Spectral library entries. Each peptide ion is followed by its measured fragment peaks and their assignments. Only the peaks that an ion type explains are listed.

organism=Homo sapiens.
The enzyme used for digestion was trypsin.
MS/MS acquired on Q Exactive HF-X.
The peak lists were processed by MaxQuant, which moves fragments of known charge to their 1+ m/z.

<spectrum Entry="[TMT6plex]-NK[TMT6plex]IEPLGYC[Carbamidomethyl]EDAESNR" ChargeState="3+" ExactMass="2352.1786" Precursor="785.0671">
<peak_mz>112.087 133.043 136.076 158.092 175.119 230.171 344.214 351.240 359.169 376.195 576.275 605.883 687.416 691.300 701.473 814.556 820.347 915.605 943.601 980.376 1040.653 1153.739 1200.463 1410.598 1777.928</peak_mz>
<height>61 53 86 47 251 569 90 322 56 160 403 107 96 92 62 192 55 334 999 90 321 143 246 350 104</height>
<ion>"immonium R-NH3" "immonium C(cam)" "immonium Y" "y1-NH3" "y1" "tag ion" "b1" "b2^2" "y3-NH3" "y3" "y5" "b7^2" "b8^2" "y6" "b2" "b3" "y7" "a4" "b4" "y8" "b5" "b6" "y10" "y12" "b11"</ion>
</spectrum>
Reliability: 99%

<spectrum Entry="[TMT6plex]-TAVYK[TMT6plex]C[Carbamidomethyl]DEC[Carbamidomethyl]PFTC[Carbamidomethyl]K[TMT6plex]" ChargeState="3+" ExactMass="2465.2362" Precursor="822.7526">
<peak_mz>230.171 303.224 331.219 376.277 402.256 473.329 501.324 536.308 637.356 664.388 784.425 881.478 1021.648 1041.509 1170.551 1181.677 1296.705 1397.753 1425.748 1445.610 1557.784 1585.780 1801.901 1829.903 1965.931 2136.042 2466.251</peak_mz>
<height>879 80 169 177 223 61 204 204 215 86 76 455 96 129 136 49 592 84 208 66 312 205 113 67 81 58 999</height>
<ion>"tag ion" "a1" "b1" "y1" "b2" "a3" "b3" "y2" "y3" "b4" "y4" "y5" "b5" "y6" "y7" "b6" "b7" "a8" "b8" "y9" "a9" "b9" "a11" "b11" "y11" "y13" "p"</ion>
</spectrum>
Reliability: 99%